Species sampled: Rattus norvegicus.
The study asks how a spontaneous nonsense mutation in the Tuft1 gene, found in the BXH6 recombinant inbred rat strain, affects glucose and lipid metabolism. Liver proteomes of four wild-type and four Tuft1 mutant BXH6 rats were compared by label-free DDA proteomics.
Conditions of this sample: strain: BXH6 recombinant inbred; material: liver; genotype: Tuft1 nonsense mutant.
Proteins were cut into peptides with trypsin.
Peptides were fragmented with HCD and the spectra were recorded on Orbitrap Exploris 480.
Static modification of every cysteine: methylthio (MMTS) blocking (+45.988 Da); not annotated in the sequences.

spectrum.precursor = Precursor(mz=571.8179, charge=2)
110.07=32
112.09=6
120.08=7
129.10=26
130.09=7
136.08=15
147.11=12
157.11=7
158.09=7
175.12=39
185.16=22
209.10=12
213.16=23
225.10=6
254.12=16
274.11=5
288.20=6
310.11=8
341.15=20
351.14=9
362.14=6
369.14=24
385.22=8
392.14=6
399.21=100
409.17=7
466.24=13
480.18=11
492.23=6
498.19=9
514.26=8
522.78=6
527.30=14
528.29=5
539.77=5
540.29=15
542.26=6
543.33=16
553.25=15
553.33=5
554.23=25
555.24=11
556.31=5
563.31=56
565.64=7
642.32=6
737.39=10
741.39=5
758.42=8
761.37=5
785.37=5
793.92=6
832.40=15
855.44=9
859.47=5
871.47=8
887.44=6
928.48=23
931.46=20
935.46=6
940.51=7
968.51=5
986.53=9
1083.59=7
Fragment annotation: [(175.12, "y1 +R"), (288.20, "y2 +L"), (758.42, "y6"), (887.44, "y7 +E"), (986.53, "y8 +V"), (385.22, "b3 +RVE"), (514.26, "b4 +E"), (642.32, "b5 +Q"), (741.39, "b6 +V"), (855.44, "b7 +N"), (968.51, "b8 +L"), (157.11, "y1-H2O"), (158.09, "y1-NH3"), (563.31, "p-NH3++"), (112.09, "immonium R-NH3")]
Candidate sequences:
* RVEEQVNLR (confidence 99%)
PTMs: none
Formula: C47H83N17O16
Theoretical neutral mass: 1141.6204 Da
Bonds covered: 8 of 8
Measured neutral mass: 1141.621 Da